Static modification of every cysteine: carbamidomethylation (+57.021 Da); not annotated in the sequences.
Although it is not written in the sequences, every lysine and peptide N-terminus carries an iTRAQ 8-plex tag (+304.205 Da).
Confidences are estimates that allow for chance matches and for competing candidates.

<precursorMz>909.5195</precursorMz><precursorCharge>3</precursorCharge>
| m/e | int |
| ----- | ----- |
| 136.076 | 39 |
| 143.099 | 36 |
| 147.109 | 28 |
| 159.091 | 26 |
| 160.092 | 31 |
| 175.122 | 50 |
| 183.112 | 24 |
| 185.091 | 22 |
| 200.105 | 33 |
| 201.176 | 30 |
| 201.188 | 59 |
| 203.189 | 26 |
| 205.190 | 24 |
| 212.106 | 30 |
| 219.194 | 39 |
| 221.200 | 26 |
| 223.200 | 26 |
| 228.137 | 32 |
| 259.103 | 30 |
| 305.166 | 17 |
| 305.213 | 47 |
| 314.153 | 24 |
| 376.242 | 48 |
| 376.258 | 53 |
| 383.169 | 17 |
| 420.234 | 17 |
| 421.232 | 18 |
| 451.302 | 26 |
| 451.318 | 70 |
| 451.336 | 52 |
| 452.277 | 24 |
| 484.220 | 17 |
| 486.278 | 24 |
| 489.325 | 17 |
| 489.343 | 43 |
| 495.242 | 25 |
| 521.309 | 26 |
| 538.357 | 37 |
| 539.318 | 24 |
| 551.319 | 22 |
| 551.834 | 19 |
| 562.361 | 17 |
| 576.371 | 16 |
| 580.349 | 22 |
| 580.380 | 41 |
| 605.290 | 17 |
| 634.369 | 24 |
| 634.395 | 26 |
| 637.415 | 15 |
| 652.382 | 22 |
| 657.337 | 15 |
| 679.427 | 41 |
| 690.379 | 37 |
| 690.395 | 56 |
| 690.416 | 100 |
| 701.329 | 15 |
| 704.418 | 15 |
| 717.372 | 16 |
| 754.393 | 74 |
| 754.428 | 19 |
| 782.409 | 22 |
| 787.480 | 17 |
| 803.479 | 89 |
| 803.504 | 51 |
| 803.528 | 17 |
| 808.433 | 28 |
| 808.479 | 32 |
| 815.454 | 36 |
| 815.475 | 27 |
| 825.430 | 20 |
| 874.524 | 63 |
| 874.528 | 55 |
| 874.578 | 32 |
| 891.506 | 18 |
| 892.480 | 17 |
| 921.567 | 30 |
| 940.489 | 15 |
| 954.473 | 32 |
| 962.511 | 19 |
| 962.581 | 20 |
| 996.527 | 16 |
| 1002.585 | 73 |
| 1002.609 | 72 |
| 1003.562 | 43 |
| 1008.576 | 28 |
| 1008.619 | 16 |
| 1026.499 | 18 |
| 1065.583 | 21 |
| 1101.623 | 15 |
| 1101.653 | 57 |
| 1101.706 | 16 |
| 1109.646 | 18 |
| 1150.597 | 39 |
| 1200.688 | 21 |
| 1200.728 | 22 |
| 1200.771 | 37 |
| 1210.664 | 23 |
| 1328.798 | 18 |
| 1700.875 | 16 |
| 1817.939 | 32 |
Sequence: AISNLAQVVQTSTTSIEVEK (0.99)
Mods: only the fixed ones; Molecular formula: C104[13C]14H204N30[15N]2O40; Theoretical neutral mass: 2725.5323 Da; Intensity explained: 25%; Bonds covered: 17 of 19; Source protein: Uncharacterized protein (Ahy_B06g086129, A0A444YWT5); Taxon: Arachis hypogaea; Precursor neutral mass: 2725.537 Da
Peak assignments:
y1: 451.318
y3: 679.427
y4: 808.479
y5: 921.567
y6: 1008.576
y7: 1109.646
y8: 1210.664
b1: 376.242
b2: 489.325
b3: 576.371
b4: 690.416
b5: 803.504
b6: 874.528
b7: 1002.585
b8: 1101.653
b9: 1200.728
b10: 1328.798
y2-H2O: 562.361
y5-H2O^2+: 452.277
tag ion: 305.213

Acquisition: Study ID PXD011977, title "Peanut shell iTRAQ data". The sample was taken from Arachis hypogaea. Experimental condition: run type: fraction series; material: shell; extract: high-pH reversed-phase peptide fraction; itraq channels: mixed treatment conditions. Enzyme: trypsin. Mass spectrometer used: TripleTOF 5600.